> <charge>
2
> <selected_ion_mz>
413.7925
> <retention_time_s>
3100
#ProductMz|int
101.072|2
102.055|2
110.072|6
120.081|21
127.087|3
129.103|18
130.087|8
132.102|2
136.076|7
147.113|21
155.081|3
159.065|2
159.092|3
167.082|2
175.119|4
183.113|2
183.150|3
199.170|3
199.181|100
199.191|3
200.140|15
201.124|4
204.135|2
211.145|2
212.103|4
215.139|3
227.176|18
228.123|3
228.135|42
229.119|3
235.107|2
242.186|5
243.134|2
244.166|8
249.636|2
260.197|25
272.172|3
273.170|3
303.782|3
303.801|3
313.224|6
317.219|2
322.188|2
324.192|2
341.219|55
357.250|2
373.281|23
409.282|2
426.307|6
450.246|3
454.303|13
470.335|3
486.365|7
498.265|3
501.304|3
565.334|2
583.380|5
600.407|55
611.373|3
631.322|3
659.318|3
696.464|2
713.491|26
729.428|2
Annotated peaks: 147.113 is y1, 260.197 is y2, 373.281 is y3, 486.365 is y4, 600.407 is y5, 713.491 is y6, 357.250 is y6^2, 227.176 is b2, 341.219 is b3, 454.303 is b4, 129.103 is y1-H2O, 130.087 is y1-NH3, 242.186 is y2-H2O, 583.380 is y5-NH3, 696.464 is y6-NH3, 324.192 is b3-NH3, 199.181 is a2, 313.224 is a3, 426.307 is a4, 200.140 is int(LN-CO), 228.135 is int(LN)
Call: ILNLLLK
Certainty: low
Also possible: ILNLILK [low]
I/L variants: identical fragment masses.
Observed mass: 825.570 Da

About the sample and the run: The sample was sourced from Actinia fragacea. Conditions of this sample: extract: SDT buffer protein extract, trypsin digest. Protease: trypsin. Instrument: Q Exactive HF, HCD.